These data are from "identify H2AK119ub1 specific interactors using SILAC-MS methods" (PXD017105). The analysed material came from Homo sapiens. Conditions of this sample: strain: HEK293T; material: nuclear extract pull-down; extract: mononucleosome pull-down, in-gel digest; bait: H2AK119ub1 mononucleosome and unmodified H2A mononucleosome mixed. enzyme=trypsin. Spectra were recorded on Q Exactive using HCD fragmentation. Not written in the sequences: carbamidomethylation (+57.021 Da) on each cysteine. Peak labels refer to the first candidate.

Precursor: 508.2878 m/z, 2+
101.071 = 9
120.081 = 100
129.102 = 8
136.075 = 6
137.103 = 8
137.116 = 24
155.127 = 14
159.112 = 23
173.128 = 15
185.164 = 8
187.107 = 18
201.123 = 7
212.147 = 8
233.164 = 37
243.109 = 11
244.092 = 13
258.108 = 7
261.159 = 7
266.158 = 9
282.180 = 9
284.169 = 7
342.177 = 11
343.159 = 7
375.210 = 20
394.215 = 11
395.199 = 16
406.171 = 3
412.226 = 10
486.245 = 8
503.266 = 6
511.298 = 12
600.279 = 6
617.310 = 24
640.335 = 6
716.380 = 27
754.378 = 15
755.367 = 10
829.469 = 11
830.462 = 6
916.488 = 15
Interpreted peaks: 155.13 (y1), 212.15 (y2), 375.21 (y3), 503.27 (y4), 617.31 (y5), 716.38 (y6), 829.47 (y7), 916.49 (y8), 187.11 (b2), 137.12 (y1-H2O), 486.25 (y4-NH3), 600.28 (y5-NH3), 282.18 (b3-H2O), 159.11 (a2), 342.18 (internal VNQ), 406.17 (internal NQY), 101.07 (imm. Q), 136.08 (imm. Y)
Best match: VSIVNQYGK[Label:13C(6)15N(2)]
Est. probability: 0.99
Molecular formula: C39[13C]6H74N10[15N]2O14; Calculated mass: 1014.5589 Da; Matched intensity: 43%; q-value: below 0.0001; Taxon: Homo sapiens